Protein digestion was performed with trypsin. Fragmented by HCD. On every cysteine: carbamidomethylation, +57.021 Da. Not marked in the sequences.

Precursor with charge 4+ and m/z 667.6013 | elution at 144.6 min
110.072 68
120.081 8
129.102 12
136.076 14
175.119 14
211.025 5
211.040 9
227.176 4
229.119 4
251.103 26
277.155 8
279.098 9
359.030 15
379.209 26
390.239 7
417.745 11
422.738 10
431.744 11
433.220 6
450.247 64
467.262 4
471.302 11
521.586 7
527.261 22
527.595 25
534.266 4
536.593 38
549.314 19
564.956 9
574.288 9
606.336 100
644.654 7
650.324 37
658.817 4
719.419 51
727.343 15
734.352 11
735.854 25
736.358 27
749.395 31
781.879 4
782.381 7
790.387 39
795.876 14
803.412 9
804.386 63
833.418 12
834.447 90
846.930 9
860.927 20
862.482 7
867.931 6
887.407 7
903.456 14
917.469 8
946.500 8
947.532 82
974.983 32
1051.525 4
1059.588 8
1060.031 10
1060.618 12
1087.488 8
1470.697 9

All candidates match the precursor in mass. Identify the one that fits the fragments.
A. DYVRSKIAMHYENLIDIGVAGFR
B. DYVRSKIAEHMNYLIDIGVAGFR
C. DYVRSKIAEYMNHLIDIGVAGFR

Answer: C
Matched b and y ion counts: 25 for A, 26 for B and 28 for C.

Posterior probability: 99%
Labelled peaks: y(6) = 606.336 | y(8) = 834.447 | y(9) = 947.532 | Imm-H = 110.072 | y(4) = 450.247 | b(13)^2+ = 804.386 | y(7) = 719.419 | b(13)^3+ = 536.593 | b(16)^3+ = 650.324 | b(16)^2+ = 974.983 | b(6) = 749.395 | b(12)^2+ M+1 = 736.358 | a(2) = 251.103 | y(3) = 379.209 | b(12)^2+ = 735.854 | b(14)^2+ = 860.927 | y(5) = 549.314 | b(12)-17^2+ = 727.343 | y(16)^2+ = 903.456 | Imm-Y = 136.076 | b(13)-17^2+ = 795.876 | y(1) = 175.119 | y(10) = 1060.618 | b(7)^2+ = 431.744 | VRSK internal = 471.302 | b(18)^2+ = 1060.031 | b(7)-18^2+ = 422.738 | b(2) = 279.098 | b(12) = 1470.697 | b(14)^3+ = 574.288 | y(14)^2+ = 803.412 | Imm-F = 120.081 | b(15)^2+ = 917.469 | b(7) = 862.482 | y(4)-17 = 433.220 | y(15)^2+ = 867.931 | b(8)^2+ = 467.262 | b(18)-17^2+ = 1051.525 | ID internal = 229.119 | LI internal = 227.176 | b(4) = 534.266